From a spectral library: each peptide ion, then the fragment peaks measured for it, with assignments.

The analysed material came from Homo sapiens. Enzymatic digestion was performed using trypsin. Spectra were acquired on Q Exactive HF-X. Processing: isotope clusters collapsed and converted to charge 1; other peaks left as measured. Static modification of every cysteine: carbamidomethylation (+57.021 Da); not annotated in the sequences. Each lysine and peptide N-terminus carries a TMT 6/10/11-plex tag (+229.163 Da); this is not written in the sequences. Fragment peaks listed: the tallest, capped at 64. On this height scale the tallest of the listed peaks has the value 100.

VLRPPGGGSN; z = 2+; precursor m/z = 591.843
110.072(10)
112.087(3) imm R-NH3
133.061(13) y1
136.076(4)
155.126(3)
156.124(3)
158.137(3)
173.150(6)
175.119(11)
176.160(3)
186.153(3)
188.160(3)
197.129(4)
202.083(4) y2-H2O
203.067(4) y2-NH3
215.140(11)
220.093(7) y2
230.171(68) cleaved tag
248.181(3)
252.135(3) internal PPG
253.166(5)
274.188(4)
301.244(13) a1
329.240(19) b1
366.178(3) internal PPGGG
376.277(8)
441.300(4)
442.324(9) b2
444.306(3)
471.221(5)
488.211(6) y6
496.253(2)
534.332(3)
553.404(4)
556.404(9)
559.846(3)
568.238(11) y7-NH3
570.348(4)
581.399(39) b3-NH3
585.264(28) y7
598.425(3) b3
678.452(22) b4-NH3
832.528(3) b6-NH3
837.425(3) y9-NH3
854.451(10) y9
889.547(6) b7-NH3
911.514(5)
913.520(7)
945.573(4)
953.519(4)
963.596(3) b8
981.608(4)
1007.529(13)
1010.537(26)
1022.633(13) a9
1024.553(20)
1027.563(39)
1050.628(5) b9
1068.639(55)
1093.671(26)
1165.656(70)
1182.682(100) prec
1550.904(3)
1552.911(8)
Match probability: 0.99

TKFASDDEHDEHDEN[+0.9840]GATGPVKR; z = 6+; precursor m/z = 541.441
102.055(14) imm E
110.072(100) imm H
120.081(9) imm F
175.120(23) y1
214.420(7)
217.083(5)
221.104(8)
230.171(41) cleaved tag
249.099(10) internal EH-H2O
253.094(16) internal HD
267.111(10) internal EH
364.126(12)
376.277(8)
457.335(5) internal VK
459.314(8)
497.164(7) internal DDEH
503.268(16)
560.319(7)
602.233(9)
634.224(5)
640.329(5)
688.478(10) b2
711.474(5) y4-NH3
728.501(7) y4
745.256(6)
763.267(13)
785.522(22) y5
807.552(7) a3
835.546(15) b3
878.589(7) a4
886.570(23) y6
906.585(12) b4
957.607(12) y7
1014.629(83) y8
1067.551(12)
1108.644(35) b6
1112.632(7) y9-NH3
1129.656(48) y9
1151.684(8)
1223.671(92) b7
1240.690(11) y10-H2O
1258.700(14) y10
1324.722(10) a8
1352.715(35) b8
1373.726(11) y11
1425.759(6)
1427.839(9)
1489.773(7) b9
1510.791(6) y12
1524.886(10)
1524.901(5)
1559.866(40)
1604.802(49) b10
1705.953(12)
1715.836(5) b11-H2O
1733.849(7) b11
1734.846(25)
1805.020(9)
1842.908(21)
1918.105(8)
1967.922(5) b13-H2O
1985.935(14) b13
2046.161(7)
2164.202(8)
Match probability: 0.99

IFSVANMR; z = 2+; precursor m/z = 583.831
100.097(2)
104.053(4) imm M
110.071(26)
112.087(3) imm R-NH3
116.071(2)
120.081(14) imm F
136.076(21)
155.126(4)
156.124(3)
158.093(6) y1-NH3
158.130(3)
158.136(4)
173.150(5)
175.119(20) y1
175.157(2)
176.160(4)
186.088(2)
186.153(6)
188.160(7)
200.140(3)
214.128(4)
230.171(96) cleaved tag
247.178(2)
248.181(100)
251.151(4)
289.133(4) y2-NH3
301.244(4)
315.260(10) a1
329.240(3)
376.276(16)
386.261(3)
403.177(3) y3-NH3
473.293(4)
490.324(4) b2
539.339(4)
559.345(3) b3-H2O
574.339(2)
577.356(10) b3
596.362(10)
602.335(5)
648.430(2) a4
658.415(2) b4-H2O
676.425(7) b4
677.341(3) y6
685.374(4)
685.502(12)
709.444(3)
747.462(7) b5
765.400(4)
773.530(3)
824.410(9) y7
861.504(4) b6
892.604(7)
920.598(2)
937.496(4)
1008.529(11)
1011.538(18)
1166.657(25) prec
1198.673(3)
1300.807(2)
1446.837(3)
1450.849(8)
1593.942(3)
1604.965(3)
Match probability: 0.99

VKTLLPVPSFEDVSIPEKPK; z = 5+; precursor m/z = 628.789
102.055(2) imm E
110.071(2)
120.081(16) imm F
157.098(2) internal PS-CO
167.082(3) internal PS-H2O
169.134(3) internal PV-CO
173.129(3)
175.119(2)
185.093(5) internal PS
187.108(3) internal VS
197.129(2) internal PV
199.108(1) internal PE-CO
207.113(2) internal SF-CO
227.103(2) internal PE
230.171(17) cleaved tag
235.108(2) internal SF
245.078(1) internal ED
277.119(2) internal FE
284.125(3) internal DVS-H2O
302.136(2) internal DVS
314.151(3) internal PSF-H2O
330.271(2)
332.161(2) internal PSF
376.277(5) y1
392.146(3) internal FED
430.251(1)
461.204(3) internal PSFE
473.330(14) y2
477.325(2)
480.319(2) y4++
558.223(1)
576.232(8) internal PSFED
584.362(3) internal PEK
700.514(2)
787.546(5) b3
819.588(3)
830.588(8) y3
847.583(7)
872.635(9) a4
899.560(5)
900.631(25) b4
901.567(5)
932.672(3)
960.672(3)
985.720(5) a5
1013.715(72) b5
1017.688(3)
1056.685(100) y5
1066.780(2)
1074.710(8)
1110.769(13) b6
1159.800(2)
1169.772(6) y6
1181.842(10) a7
1187.795(2)
1209.837(59) b7
1258.806(2)
1355.870(4) y8
1375.912(6) b9-H2O
1393.923(6) b9
1470.898(5) y9
1599.942(2) y10
1761.093(4)
1785.063(6) b12
Match probability: 0.99

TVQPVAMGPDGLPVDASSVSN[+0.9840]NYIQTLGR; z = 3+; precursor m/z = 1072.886
110.071(13)
136.076(21) imm Y
138.055(8)
141.103(10)
159.092(39)
169.098(15)
169.134(30)
173.150(8)
175.119(11) y1
197.129(14)
213.088(11)
230.171(100) cleaved tag
232.141(17) y2
268.166(13) internal PVA
270.109(36) internal GPD
312.156(26) internal PVD
315.260(10)
327.132(16) internal GPDG
343.255(14)
355.198(9)
376.277(26)
383.193(12) internal PDGL
412.219(9)
430.288(16) b2
446.273(11) y4
472.298(11)
489.361(17)
558.347(61) b3
574.332(10) y5
587.325(35)
618.403(10)
655.399(10) b4
687.416(7) y6
688.374(9)
689.441(12)
726.474(13) a5
754.468(40) b5
817.417(18)
825.506(55) b6
931.460(13)
932.463(28)
956.547(30) b7
964.523(19) y8
1005.668(8)
1013.569(23) b8
1089.546(8)
1118.542(19)
1160.787(36)
1166.584(24) y10
1231.626(11)
1265.651(8) y11
1282.668(12) b11
1352.681(8) y12
1391.812(10)
1395.759(11) b12
1439.715(9) y13
1510.753(8) y14
1821.905(15) y17
2063.267(11)
2174.297(11)
2219.388(17)
2330.427(13)
2348.451(11)
2649.541(11)
Match probability: 0.95